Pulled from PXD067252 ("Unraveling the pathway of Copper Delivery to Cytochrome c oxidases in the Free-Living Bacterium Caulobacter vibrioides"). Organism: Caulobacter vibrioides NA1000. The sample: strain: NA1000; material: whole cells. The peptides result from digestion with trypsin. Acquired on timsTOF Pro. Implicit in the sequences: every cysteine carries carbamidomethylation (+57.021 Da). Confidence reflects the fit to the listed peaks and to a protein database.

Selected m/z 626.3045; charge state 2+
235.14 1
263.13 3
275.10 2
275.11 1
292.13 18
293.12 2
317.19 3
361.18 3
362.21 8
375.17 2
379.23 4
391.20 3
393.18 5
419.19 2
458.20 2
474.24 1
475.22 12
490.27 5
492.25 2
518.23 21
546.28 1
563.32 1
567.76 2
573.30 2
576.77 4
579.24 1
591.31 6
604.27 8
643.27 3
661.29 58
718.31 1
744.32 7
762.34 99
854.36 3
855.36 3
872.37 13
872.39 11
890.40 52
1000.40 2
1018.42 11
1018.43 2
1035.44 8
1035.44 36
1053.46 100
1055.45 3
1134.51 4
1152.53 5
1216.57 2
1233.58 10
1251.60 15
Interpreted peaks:
* 361.18 = y3+ +GER
* 475.22 = y4+ +N
* 604.27 = y5+ +E
* 661.29 = y6+ +G
* 762.34 = y7+ +T
* 890.40 = y8+ +Q
* 1053.46 = y9+ +Y
* 1152.53 = y10+ +V
* 576.77 = y10++
* 362.21 = b3+ +VVY
* 490.27 = b4+ +Q
* 591.31 = b5+ +T
* 458.20 = y4-NH3+
* 744.32 = y7-H2O+
* 872.39 = y8-H2O+
* 1035.44 = y9-H2O+
* 518.23 = y9-H2O++
* 1134.51 = y10-H2O+
* 567.76 = y10-H2O++
* 573.30 = b5-H2O+
* 563.32 = a5+
* 1251.60 = precursor+
* 292.13 = int YQ
* 375.17 = int YQT-H2O
* 391.20 = int VYQ
* 393.18 = int YQT
* 492.25 = int VYQT
Best candidate: VVYQTGENGER 99%
Modified residues: none; Chemical formula: C52H82N16O20; Calculated mass: 1250.5891 Da; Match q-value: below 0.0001; Species: Caulobacter vibrioides; Measured neutral mass: 1250.594 Da; Order not shown by the fragments: G9-R11